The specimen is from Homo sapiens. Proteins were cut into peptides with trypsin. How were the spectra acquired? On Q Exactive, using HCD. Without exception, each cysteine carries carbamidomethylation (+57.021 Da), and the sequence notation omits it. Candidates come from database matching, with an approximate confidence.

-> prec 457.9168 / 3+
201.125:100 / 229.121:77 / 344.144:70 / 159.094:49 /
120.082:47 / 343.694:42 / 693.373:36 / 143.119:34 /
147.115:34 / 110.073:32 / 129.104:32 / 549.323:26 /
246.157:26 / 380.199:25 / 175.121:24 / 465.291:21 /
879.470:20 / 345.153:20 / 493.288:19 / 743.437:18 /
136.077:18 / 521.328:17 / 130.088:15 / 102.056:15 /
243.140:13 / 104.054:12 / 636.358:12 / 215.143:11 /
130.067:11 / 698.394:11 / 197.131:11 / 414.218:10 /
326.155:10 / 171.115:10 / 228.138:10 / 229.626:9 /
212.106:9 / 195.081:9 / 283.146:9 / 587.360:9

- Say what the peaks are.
  y1 (175.12), y4 (521.33), y5 (636.36), y6 (693.37), b3 (212.11), b5 (380.20), b6 (493.29), a6 (465.29), internal GGPA (283.15), immonium F (120.08), immonium W (159.09)

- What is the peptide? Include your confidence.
  PGGPALWGDAFKR
Confidence in the match: almost certain, 99%
Competing matches: none

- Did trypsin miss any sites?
  Count: 1. Location: after K12.

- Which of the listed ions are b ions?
  b3, b5 and b6.

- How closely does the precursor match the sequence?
  theoretical_mz=457.9104; error=+13.9 ppm.

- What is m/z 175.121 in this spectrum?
  At m/z 175.121: y1, corresponding to the last residue (R), charge 1+.